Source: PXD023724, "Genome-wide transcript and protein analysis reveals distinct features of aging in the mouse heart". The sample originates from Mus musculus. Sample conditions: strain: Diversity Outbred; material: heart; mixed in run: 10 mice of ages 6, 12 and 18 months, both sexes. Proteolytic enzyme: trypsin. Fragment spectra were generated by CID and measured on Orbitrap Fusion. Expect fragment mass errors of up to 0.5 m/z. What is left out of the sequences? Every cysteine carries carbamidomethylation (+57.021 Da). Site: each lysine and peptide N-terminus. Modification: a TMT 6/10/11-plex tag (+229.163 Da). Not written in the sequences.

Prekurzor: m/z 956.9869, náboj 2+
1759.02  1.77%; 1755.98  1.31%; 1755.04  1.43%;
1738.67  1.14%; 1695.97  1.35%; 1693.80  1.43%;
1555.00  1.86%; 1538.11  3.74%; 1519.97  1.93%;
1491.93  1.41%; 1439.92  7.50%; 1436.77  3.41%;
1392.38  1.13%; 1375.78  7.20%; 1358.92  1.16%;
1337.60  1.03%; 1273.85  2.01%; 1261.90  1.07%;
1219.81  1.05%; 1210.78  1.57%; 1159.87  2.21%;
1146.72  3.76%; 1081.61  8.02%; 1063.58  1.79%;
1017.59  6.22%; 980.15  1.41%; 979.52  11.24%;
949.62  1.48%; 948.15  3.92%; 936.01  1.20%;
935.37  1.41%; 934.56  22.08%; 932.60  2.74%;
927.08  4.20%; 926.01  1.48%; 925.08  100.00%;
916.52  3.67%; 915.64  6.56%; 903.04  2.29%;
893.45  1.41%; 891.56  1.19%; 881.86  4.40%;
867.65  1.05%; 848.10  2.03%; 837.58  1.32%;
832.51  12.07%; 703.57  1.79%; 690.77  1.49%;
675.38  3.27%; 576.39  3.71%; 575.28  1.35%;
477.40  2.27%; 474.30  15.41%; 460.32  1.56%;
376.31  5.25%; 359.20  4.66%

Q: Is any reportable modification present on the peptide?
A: Yes, report oxidation on M6.

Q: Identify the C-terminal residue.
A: It is lysine (K).

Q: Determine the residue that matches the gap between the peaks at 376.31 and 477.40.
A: The interval measures 101.09 and matches threonine (T), residue mass 101.05.

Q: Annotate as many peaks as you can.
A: 359.20: b1 | 376.31: y1 | 474.30: b2 | 477.40: y2 | 576.39: y3 | 675.38: a4 | 832.51: b5 | 837.58: y5 | 934.56: y6 | 935.37: y6 13C | 948.15: p-H2O++ | 979.52: b6 | 1081.61: y7 | 1436.77: b10 | 1439.92: y10

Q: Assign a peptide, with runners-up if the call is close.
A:
1. EDTQEM(+15.99)PFNVTK 99%

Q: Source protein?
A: NK13 (Serpinb6b, O08804), residues 182 to 193.

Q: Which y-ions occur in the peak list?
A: y1, y2, y3, y5, y6, y7 and y10.

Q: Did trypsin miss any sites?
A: None present.